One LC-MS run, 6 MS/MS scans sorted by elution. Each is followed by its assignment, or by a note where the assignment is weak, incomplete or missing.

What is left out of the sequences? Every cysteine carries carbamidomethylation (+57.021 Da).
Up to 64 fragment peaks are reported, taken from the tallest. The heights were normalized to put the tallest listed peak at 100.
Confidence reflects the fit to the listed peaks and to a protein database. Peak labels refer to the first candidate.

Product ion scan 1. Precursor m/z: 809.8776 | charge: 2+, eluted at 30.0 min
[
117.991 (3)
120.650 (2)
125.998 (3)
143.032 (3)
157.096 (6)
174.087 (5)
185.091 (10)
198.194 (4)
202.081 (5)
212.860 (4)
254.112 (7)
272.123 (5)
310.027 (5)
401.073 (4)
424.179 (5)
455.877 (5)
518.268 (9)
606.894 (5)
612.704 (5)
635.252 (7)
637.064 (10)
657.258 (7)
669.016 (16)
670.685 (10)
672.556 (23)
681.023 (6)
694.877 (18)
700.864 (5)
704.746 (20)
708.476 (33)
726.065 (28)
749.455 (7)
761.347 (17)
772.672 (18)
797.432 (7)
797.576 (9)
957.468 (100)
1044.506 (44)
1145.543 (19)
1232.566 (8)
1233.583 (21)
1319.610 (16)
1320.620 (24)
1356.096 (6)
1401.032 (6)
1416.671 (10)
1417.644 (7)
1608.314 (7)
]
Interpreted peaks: y5 (518.268), y7 +NE (761.347), y9 +PV (957.468), y10 +S (1044.506), y11 +T (1145.543), y12 +S (1232.566), y13 +S (1319.610), y14 +P (1416.671), b2 +NS (202.081), a2 (174.087), internal-SPS-H2O (254.112), internal-SPS (272.123), y13 13C (1320.620)
Candidate: NSPSSTSPVNEAANSR with an M+1 precursor (confidence 99%)
PTMs: none
Calculated mass: 1616.7390 Da
From protein: RSPRY1 (MEDL_32315, A0A8S3SE68)
Residues whose order the peaks leave open: N1-S2, P8-V9, N10-E11, A12-R16

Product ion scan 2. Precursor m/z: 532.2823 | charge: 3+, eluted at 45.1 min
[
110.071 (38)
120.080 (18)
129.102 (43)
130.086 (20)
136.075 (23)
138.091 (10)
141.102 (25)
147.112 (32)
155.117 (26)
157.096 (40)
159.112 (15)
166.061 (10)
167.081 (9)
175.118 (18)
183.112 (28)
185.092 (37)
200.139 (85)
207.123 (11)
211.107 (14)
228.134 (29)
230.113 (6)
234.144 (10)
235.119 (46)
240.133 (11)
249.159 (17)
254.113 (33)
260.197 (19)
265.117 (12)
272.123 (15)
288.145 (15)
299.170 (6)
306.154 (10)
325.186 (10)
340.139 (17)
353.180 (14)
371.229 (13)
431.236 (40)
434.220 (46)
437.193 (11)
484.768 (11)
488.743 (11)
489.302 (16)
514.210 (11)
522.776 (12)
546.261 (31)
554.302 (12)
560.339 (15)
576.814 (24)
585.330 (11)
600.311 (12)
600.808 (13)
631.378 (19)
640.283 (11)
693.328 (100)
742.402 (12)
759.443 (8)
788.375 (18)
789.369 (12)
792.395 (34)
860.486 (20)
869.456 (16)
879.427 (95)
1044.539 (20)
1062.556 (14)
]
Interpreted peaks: y1 +K (147.112), y2 +L (260.197), y4 +TQ (489.302), y5 +A (560.339), y6 +A (631.378), y8 +TQ (860.486), y9 +W[Oxidation] (1062.556), y10++ +H (600.311), b2 +NL (228.134), b3 +A (299.170), y1-H2O (129.102), y1-NH3 (130.086), y3-NH3 (371.229), y7-NH3 (742.402), y9-H2O (1044.539), y9-H2O++ (522.776), b2-NH3 (211.107), a2 (200.139), internal-APH (306.154), internal-PHW[Oxidation] (437.193), immonium H (110.071), y10++ 13C (600.808)
Candidate: NLAPHW[Oxidation]TQAATQLK (confidence 75%)

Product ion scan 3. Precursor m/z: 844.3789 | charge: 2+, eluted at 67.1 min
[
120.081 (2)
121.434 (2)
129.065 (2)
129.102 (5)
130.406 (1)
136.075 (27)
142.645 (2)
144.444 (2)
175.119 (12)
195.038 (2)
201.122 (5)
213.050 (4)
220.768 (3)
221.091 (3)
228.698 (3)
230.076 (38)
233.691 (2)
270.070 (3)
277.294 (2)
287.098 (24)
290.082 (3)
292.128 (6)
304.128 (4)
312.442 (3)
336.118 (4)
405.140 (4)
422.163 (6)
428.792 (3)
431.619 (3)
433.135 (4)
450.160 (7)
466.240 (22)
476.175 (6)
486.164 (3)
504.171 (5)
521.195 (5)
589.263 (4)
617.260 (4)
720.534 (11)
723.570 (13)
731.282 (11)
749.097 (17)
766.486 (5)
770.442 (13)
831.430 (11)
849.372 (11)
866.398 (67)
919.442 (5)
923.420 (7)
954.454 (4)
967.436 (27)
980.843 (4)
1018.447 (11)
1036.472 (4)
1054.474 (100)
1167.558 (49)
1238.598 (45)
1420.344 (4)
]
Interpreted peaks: y1 +R (175.119), y3 +QY (466.240), y7 (866.398), y8 +T (967.436), y9 +S (1054.474), y10 +I (1167.558), y11 +A (1238.598), b2 +NN[Deamidated] (230.076), b3 +G (287.098), b4 +Y (450.160), b5 +A (521.195), y7-NH3 (849.372), y9-H2O (1036.472), b2-NH3 (213.050), b3-NH3 (270.070), b4-NH3 (433.135), b5-NH3 (504.171), b6-NH3 (617.260), a4 (422.163), internal-IS (201.122), internal-GY (221.091), internal-QY (292.128), internal-N[Deamidated]GY (336.118), immonium Y (136.075)
Candidate: NN[Deamidated]GYAISTPTSDQYR (confidence 98%)
PTMs: deamidation on N2
Calculated mass: 1686.7485 Da
Residues whose order the peaks leave open: N1-N2, P9-D12, Q13-Y14

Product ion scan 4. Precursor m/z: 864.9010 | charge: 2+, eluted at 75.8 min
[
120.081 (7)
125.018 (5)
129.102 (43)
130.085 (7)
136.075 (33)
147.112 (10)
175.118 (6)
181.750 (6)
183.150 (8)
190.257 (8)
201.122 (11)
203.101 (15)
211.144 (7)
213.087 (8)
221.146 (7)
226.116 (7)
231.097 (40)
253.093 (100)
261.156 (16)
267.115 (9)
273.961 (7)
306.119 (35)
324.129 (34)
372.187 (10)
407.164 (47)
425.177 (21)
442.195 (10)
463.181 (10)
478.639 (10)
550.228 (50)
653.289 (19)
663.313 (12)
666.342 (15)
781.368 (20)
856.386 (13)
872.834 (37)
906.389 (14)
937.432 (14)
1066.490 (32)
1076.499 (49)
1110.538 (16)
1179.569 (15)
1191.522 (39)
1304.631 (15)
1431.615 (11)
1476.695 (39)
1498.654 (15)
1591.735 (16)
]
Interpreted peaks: no ion series assigned
Candidate: no confident match

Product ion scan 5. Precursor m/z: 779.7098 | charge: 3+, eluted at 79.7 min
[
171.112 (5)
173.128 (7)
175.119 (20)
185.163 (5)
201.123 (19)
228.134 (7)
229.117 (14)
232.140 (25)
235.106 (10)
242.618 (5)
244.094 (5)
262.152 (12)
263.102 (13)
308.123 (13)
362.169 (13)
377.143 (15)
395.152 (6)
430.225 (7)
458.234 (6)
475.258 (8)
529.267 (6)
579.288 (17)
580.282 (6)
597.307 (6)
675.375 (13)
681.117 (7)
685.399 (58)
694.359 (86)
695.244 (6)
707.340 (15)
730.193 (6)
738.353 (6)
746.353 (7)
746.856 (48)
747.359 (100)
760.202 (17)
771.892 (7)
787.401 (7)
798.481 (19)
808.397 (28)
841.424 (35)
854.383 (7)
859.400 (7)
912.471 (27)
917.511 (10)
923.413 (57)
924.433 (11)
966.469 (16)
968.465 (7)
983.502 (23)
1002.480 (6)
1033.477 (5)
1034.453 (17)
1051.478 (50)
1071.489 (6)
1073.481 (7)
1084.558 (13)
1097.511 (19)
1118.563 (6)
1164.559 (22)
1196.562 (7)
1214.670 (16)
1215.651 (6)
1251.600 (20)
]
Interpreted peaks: y1 +R (175.119), y2 +G (232.140), y4++ +HD (242.618), y5 +L (597.307), y6 +P (694.359), y7 +F (841.424), y8 +A (912.471), y9 +A (983.502), y10 +T (1084.558), b2 +IG (171.112), b10 (1002.480), y5-H2O (579.288), y5-NH3 (580.282), y9-NH3 (966.469), y17-H2O++ (924.433), b11-H2O (1071.489), internal-GSY (308.123)
Candidate: IGVSNM[Oxidation]VNNGSYTAAFPLHDGR with an M+1 precursor (confidence 80%); IGVSNM[Oxidation]VNN[Deamidated]GSYTAAFPLHDGR (confidence 10%)
A deamidated peptide is hard to tell from a heavier isotope of the unmodified one.
From protein: Anoctamin (MEDL_32755, A0A8S3SME7)

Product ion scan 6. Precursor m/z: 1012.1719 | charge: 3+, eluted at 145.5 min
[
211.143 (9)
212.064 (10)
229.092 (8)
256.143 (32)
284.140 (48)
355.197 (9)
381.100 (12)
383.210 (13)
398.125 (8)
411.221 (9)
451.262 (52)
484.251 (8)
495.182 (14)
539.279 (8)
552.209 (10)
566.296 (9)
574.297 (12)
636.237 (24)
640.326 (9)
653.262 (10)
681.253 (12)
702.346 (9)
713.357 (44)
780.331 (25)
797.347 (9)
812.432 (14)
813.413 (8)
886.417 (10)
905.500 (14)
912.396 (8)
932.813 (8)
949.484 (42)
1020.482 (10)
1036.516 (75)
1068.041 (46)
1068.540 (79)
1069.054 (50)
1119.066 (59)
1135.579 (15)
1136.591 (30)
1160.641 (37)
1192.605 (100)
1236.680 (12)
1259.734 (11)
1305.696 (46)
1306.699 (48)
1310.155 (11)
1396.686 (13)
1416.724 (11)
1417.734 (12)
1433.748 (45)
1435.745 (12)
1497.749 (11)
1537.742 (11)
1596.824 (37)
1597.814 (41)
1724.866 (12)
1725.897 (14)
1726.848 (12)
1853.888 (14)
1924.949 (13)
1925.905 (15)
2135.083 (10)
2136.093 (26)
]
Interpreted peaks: y3 +YIR (451.262), y4 +D (566.296), y5 +F (713.357), y6 +V (812.432), y7 +H (949.484), y8 +S (1036.516), y9 +V (1135.579), y10 +G (1192.605), y11 +L (1305.696), y12 +Q (1433.748), y13 +Y (1596.824), y14 +Q (1724.866), y15 +E (1853.888), y16 +A (1924.949), y18 +PI (2135.083), y18++ (1068.041), b7 (797.347), y12-NH3 (1416.724), b4-NH3 (398.125), b5-NH3 (495.182), b6-NH3 (681.253), b7-NH3 (780.331), internal-PI (211.143), internal-NN (229.092), internal-PW-CO (256.143), internal-PW (284.140), internal-PIAE (411.221), internal-PWVT (484.251), internal-PIAEQ (539.279), internal-PIAEQY (702.346), y18++ 13C (1068.540), y9 13C (1136.591), y11 13C (1306.699), y12-NH3 13C (1417.734), y13 13C (1597.814), y18 13C (2136.093)
Candidate: GENNPWVTPIAEQYQLGVSHVFDYIR with an M+2 precursor (confidence 98%)
PTMs: none
Calculated mass: 3031.4828 Da
From protein: Ras suppressor protein 1 (MEDL_47240, A0A8S3TLR4)
Residues whose order the peaks leave open: G1-V7, P9-I10, Y24-R26

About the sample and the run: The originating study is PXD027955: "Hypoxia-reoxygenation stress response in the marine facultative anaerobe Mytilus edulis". Source species: Mytilus edulis. The sample: material: digestive gland mitochondria; extract: phosphoprotein enrichment; treatment: normoxic control. Proteins were cut into peptides with trypsin. Recorded on Q Exactive.